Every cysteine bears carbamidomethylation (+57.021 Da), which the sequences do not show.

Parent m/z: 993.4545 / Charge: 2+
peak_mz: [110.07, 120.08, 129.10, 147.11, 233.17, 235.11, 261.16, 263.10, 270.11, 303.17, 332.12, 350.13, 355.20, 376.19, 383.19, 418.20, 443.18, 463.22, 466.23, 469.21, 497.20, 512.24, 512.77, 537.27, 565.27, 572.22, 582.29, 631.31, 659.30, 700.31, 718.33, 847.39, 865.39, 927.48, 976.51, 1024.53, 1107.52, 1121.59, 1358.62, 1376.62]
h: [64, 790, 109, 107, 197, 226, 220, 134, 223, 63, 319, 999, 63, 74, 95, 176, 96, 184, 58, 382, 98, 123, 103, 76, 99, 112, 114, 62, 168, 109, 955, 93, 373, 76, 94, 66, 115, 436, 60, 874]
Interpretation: FSDFLPGDLEFPSEEEK [99%]
Modified residues: none
Formula: C91H128N18O32
Explained intensity: 82%
Backbone bonds with an ion: 8 of 16
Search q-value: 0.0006
Neutral mass: 1984.894 Da
Order not fixed by the main ion series: F1-S2, P6-D8, L9-E10, P12-E16
Peak annotations: {"120.08": "imm(F)", "129.10": "y1-H2O+", "147.11": "y1+", "233.17": "internal FL-CO", "235.11": "b2+", "261.16": "internal FL", "263.10": "internal DF", "270.11": "internal PGD", "332.12": "b3-H2O+", "350.13": "b3+", "376.19": "internal DFL", "383.19": "internal LPGD", "443.18": "internal PSEE", "463.22": "internal SDFL", "469.21": "a4+", "497.20": "b4+", "512.24": "internal PGDLE", "572.22": "internal PSEEE", "659.30": "internal PGDLEF", "700.31": "y6-H2O+", "718.33": "y6+", "847.39": "y7-H2O+", "865.39": "y7+", "1107.52": "y9+", "1358.62": "y12-H2O+", "1376.62": "y12+"}

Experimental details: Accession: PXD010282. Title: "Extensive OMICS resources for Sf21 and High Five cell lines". Organisms in this study: Spodoptera frugiperda and Trichoplusia ni. Conditions of this sample: strain: Sf21; material: cells; extract: tryptic peptides, high pH reversed-phase prefractionated; method: MaxQuant Andromeda peak list, HCD FTMS. Peptides were generated by digestion with trypsin. The software merged each recognised isotope cluster into one peak at charge 1.